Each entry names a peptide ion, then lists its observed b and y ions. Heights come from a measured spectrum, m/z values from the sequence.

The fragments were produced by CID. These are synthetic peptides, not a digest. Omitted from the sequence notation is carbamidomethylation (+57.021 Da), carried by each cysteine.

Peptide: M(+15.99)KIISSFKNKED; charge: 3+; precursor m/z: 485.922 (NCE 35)
(195.114, 71) b3 2+
(263.087, 71) y2
(276.138, 214) b2
(317.164, 71) y5 2+
(389.222, 322) b3
(390.698, 214) y6 2+
(391.182, 143) y3
(412.223, 71) b7 2+
(434.214, 214) y7 2+
(476.270, 143) b8 2+
(477.730, 679) y8 2+
(502.306, 107) b4
(505.225, 322) y4
(533.292, 107) b9 2+
(534.272, 464) y9 2+
(589.338, 143) b5
(590.814, 1000) y10 2+
(597.339, 393) b10 2+
(633.320, 286) y5
(654.862, 250) y11 2+
(661.860, 679) b11 2+
(676.370, 143) b6
(780.389, 107) y6
(823.438, 107) b7
(867.421, 36) y7
(954.453, 107) y8

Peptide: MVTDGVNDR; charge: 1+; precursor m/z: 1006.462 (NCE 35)
(560.279, 1000) y5
(603.281, 10) b6
(675.306, 30) y6
(832.351, 10) b8

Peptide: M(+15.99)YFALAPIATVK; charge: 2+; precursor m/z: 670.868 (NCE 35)
(246.181, 10) y2
(311.106, 270) b2
(347.229, 50) y3
(418.266, 30) y4
(458.174, 700) b3
(529.212, 350) b4
(531.350, 10) y5
(597.350, 30) y11 2+
(628.403, 740) y6
(642.296, 510) b5
(699.440, 980) y7
(713.333, 340) b6
(812.524, 760) y8
(883.561, 1000) y9
(923.470, 30) b8
(994.507, 40) b9
(1030.630, 670) y10
(1095.554, 30) b10
(1193.693, 20) y11
(1194.623, 20) b11

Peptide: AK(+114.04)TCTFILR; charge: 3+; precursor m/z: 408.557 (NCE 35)
(175.119, 30) y1
(201.147, 60) y3 2+
(274.681, 190) y4 2+
(288.203, 420) y2
(314.182, 50) b2
(325.205, 140) y5 2+
(338.658, 200) b5 2+
(401.287, 1000) y3
(415.230, 30) b3
(455.744, 90) y7 2+
(468.734, 100) b7 2+
(525.276, 20) b8 2+
(548.355, 390) y4
(575.261, 60) b4
(576.813, 10) y8 2+
(649.403, 50) y5
(676.308, 170) b5
(823.377, 60) b6

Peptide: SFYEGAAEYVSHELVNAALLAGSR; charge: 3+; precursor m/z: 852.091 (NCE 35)
(262.151, 40) y2
(319.172, 270) y3
(379.730, 10) y8 2+
(390.210, 320) y4
(398.171, 30) b3
(436.751, 50) y9 2+
(486.285, 40) y10 2+
(503.294, 330) y5
(527.214, 20) b4
(542.827, 30) y11 2+
(607.349, 20) y12 2+
(616.378, 310) y6
(655.272, 80) b6
(671.291, 20) b12 2+
(675.878, 40) y13 2+
(687.415, 410) y7
(719.394, 50) y14 2+
(726.309, 60) b7
(735.812, 110) b13 2+
(758.452, 60) y8
(768.928, 70) y15 2+
(792.354, 290) b14 2+
(841.888, 360) b15 2+
(872.495, 380) y9
(898.910, 40) b16 2+
(934.429, 550) b17 2+
(950.500, 100) y18 2+
(969.947, 640) b18 2+
(971.563, 140) y10
(986.018, 40) y19 2+
(1014.529, 80) y20 2+
(1018.415, 40) b9
(1026.489, 600) b19 2+
(1079.050, 90) y21 2+
(1083.031, 960) b20 2+
(1084.647, 110) y11
(1117.484, 10) b10
(1118.550, 1000) b21 2+
(1147.060, 280) b22 2+
(1160.582, 100) y22 2+
(1190.576, 60) b23 2+
(1204.516, 20) b11
(1213.690, 10) y12
(1437.781, 20) y14
(1470.617, 20) b13
(1583.701, 60) b14
(1682.770, 20) b15